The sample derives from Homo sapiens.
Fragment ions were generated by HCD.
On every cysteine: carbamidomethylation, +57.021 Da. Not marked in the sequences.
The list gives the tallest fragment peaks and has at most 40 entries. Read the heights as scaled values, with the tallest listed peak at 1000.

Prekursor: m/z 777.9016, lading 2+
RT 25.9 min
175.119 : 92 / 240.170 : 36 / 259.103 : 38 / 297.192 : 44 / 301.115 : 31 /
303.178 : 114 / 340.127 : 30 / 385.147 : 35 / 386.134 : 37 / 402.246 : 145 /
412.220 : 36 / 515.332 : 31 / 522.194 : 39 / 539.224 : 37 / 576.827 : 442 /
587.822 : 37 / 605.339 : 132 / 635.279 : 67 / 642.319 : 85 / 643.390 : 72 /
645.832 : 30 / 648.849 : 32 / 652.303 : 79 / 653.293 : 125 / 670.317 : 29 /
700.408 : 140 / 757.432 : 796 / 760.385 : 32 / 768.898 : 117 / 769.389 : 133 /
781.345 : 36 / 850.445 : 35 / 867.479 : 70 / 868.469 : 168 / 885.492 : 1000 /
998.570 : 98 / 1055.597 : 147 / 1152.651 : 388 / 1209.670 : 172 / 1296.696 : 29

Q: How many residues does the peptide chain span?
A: Its length is 17 residues.

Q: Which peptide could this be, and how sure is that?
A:
  SGNSGPGIQGGGAIVQR, probability 99%

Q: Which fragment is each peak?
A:
175.119  y1
259.103  b3
303.178  y2
385.147  b5-18
386.134  b5-17
402.246  y3
515.332  y4
539.224  b7-18
576.827  y12(2+)
605.339  y13(2+)
642.319  a8
643.390  y6
648.849  y14(2+)
652.303  b8-18
653.293  b8-17
670.317  b8
700.408  y7
757.432  y8
768.898  precursor-18(2+)
769.389  precursor-17(2+)
781.345  b9-17
868.469  y9-17
885.492  y9
998.570  y10
1055.597  y11
1152.651  y12
1209.670  y13
1296.696  y14